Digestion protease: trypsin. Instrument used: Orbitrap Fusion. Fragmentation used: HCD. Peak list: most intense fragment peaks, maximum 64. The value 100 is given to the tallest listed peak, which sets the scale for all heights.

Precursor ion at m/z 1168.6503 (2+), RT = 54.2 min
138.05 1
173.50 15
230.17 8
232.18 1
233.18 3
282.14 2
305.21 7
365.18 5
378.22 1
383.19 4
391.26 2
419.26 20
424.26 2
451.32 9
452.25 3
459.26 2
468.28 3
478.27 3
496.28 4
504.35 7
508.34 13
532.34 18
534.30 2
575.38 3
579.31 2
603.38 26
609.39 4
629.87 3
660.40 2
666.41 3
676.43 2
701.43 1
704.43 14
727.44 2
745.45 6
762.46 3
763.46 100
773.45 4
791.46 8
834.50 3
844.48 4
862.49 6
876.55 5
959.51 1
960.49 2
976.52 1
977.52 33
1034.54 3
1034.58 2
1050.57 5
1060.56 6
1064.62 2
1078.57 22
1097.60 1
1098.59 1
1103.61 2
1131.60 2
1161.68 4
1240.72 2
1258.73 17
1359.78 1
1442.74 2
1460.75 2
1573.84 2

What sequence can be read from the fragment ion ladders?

For precursor m/z 1168.6503 and charge 2+: neutral mass 2335.286 Da.

y ladder (C-terminus first), start = water + proton (19.018):
y1 451.32: +432.30 = K(+304.21)
y2 508.34: +57.02 = G
y3 609.39: +101.05 = T
y4 666.41: +57.02 = G
y5 763.46: +97.05 = P
y6 876.55: +113.09 = L/I
y8 1064.62: +188.07 = a gap consistent with G + M, or S + T
y9 1161.68: +97.06 = P
y10 1258.73: +97.05 = P
y11 1359.78: +101.05 = T
The whole peptide (MH+) lies 976.51 above the last y ion, matching unidentified residues

b ions, from the N-terminus, starting at a proton (1.007):
b1 419.26: +418.25 = N with the terminal +304.21
b2 532.34: +113.08 = L/I
b3 603.38: +71.04 = A
b4 704.43: +101.05 = T
b5 791.46: +87.03 = S
b6 862.49: +71.03 = A
b7 977.52: +115.03 = D
b8 1078.57: +101.05 = T
b? 1460.75: +382.18 = unidentified residues
b? 1573.84: +113.09 = L/I

Combined: [TMTpro]-NLATSADTPP{188.07}LPGTGK[TMTpro]. These steps give only the mass of each gap. Any L could be I.

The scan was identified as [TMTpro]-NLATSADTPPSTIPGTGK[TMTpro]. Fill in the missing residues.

The gap of 188.07 is ST, calculated 188.080.
Peptide mass: 2335.288 Da (calculated).

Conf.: high, 99%
Assignments: 451.32 [y1], 508.34 [y2], 609.39 [y3], 666.41 [y4], 763.46 [y5], 876.55 [y6], 1064.62 [y8], 1161.68 [y9], 1258.73 [y10], 629.87 [y10++], 1359.78 [y11], 419.26 [b1], 532.34 [b2], 603.38 [b3], 704.43 [b4], 791.46 [b5], 862.49 [b6], 977.52 [b7], 1078.57 [b8], 1460.75 [b12], 1573.84 [b13], 745.45 [y5-H2O], 1240.72 [y10-H2O], 773.45 [b5-H2O], 844.48 [b6-H2O], 960.49 [b7-NH3], 1060.56 [b8-H2O], 1442.74 [b12-H2O], 391.26 [a1], 504.35 [a2], 575.38 [a3], 676.43 [a4], 834.50 [a6], 1050.57 [a8], 282.14 [int PPS], 383.19 [int TPPS], 496.28 [int PPSTI], 305.21 [tag ion]